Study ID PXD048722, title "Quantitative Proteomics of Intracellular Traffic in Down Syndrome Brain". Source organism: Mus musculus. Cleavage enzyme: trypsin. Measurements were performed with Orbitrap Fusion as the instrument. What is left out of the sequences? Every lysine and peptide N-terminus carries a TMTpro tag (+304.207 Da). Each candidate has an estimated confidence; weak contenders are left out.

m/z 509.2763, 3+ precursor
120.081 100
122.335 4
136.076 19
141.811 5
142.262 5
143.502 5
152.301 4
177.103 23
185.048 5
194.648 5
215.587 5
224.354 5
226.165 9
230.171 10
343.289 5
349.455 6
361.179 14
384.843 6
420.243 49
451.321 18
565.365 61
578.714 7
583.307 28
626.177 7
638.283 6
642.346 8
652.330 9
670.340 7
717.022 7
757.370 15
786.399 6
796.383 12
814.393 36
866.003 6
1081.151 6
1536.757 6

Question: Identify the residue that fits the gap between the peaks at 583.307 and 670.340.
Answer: Taking the difference yields 87.033, in agreement with serine (S), residue mass 87.032.

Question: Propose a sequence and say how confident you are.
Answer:
#1 DYSSGFGGK [near certain]

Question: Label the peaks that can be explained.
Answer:
120.081 → imm F
136.076 → imm Y
226.165 → y1(2+)
420.243 → b1
451.321 → y1
565.365 → y3
583.307 → b2
642.346 → a3
652.330 → b3-18
670.340 → b3
757.370 → b4
786.399 → a5
796.383 → b5-18
814.393 → b5

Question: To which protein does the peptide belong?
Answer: Src substrate cortactin (Cttn, Q60598), residues 153 to 161.

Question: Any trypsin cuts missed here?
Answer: Zero missed sites.

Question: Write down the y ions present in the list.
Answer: y1 and y3.